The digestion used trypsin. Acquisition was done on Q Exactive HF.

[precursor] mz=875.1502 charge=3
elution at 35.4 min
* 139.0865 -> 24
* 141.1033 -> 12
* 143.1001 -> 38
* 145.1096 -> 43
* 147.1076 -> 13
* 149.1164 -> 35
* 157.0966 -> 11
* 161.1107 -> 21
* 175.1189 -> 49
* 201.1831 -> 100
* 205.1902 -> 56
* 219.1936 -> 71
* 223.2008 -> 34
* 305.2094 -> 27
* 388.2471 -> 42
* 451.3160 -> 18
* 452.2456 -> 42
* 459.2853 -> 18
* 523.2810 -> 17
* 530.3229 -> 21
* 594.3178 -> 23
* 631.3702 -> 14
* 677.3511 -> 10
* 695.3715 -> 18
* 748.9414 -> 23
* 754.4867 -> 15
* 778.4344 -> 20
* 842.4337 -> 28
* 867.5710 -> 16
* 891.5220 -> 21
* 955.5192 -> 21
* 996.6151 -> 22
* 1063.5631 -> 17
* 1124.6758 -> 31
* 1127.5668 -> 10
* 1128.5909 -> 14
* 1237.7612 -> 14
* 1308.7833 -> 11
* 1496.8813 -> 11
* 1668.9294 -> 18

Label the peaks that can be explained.
175.1189	y1
452.2456	b1
1124.6758	y6
842.4337	b5
594.3178	b3
748.9414	y10 2+
996.6151	y5
891.5220	y13 2+
955.5192	b6
530.3229	b3-CH4SO
778.4344	b5-CH4SO
1668.9294	y12
459.2853	b2-CH4SO
695.3715	b4
523.2810	b2
867.5710	y4
754.4867	y3
1237.7612	y7
631.3702	b4-CH4SO
1496.8813	y10
1308.7833	y8
677.3511	b4-H2O
1127.5668	b8

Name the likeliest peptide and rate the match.
[iTRAQ8plex]-M[Oxidation]AATFIGN[Deamidated]STAIQELFK[iTRAQ8plex]R [98%]

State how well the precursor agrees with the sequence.
Error in ppm: -0.5 (calculated m/z 875.1506).

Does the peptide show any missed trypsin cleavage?
1; cleavage was missed after K17.